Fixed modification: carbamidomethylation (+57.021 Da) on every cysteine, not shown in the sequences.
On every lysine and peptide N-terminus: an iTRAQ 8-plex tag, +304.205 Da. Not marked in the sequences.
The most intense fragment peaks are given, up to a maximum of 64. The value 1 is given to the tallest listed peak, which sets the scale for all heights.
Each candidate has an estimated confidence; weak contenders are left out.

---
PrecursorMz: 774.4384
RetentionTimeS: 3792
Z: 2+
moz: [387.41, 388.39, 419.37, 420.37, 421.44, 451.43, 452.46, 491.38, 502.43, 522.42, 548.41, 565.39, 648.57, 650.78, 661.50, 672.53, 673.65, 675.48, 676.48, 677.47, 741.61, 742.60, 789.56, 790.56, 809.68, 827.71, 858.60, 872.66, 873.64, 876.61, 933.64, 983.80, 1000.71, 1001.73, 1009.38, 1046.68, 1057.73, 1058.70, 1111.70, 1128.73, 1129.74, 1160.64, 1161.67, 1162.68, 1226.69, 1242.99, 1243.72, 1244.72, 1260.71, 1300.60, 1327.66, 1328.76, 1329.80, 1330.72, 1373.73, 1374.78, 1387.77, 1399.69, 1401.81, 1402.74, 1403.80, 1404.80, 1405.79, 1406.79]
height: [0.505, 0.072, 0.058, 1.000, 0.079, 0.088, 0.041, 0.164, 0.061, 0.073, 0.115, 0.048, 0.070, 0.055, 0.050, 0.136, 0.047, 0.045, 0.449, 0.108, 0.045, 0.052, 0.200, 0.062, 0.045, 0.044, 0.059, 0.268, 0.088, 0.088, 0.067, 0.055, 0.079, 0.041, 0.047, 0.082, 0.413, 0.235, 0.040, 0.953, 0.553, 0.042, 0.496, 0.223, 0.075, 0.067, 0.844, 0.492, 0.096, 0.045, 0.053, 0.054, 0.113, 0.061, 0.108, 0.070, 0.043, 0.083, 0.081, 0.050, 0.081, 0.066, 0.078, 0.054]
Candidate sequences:
- DQAAVTEQLLR - 65%
Observed mass: 1546.862 Da
Annotated peaks: [(420.37, "b1"), (421.44, "b1 13C"), (548.41, "b2"), (672.53, "b4-H2O"), (673.65, "b4-H2O 13C"), (741.61, "y6-H2O"), (789.56, "b5"), (790.56, "b5 13C"), (858.60, "y7"), (872.66, "b6-H2O"), (873.64, "b6-H2O 13C"), (1000.71, "y9"), (1111.70, "y10-NH3"), (1128.73, "y10"), (1129.74, "y10 13C"), (1243.72, "b9-NH3"), (1244.72, "b9-NH3 13C"), (1260.71, "b9"), (1373.73, "b10"), (1374.78, "b10 13C")]

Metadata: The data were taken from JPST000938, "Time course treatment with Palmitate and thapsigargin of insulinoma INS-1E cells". The sample was prepared from Rattus rattus. Recorded for this sample: material: INS-1E insulinoma cells; strain: INS-1E. Protein cleavage by trypsin. Fragmentation was carried out by CID, with LTQ Orbitrap Velos as the instrument. Expect fragment mass errors of up to 0.5 m/z.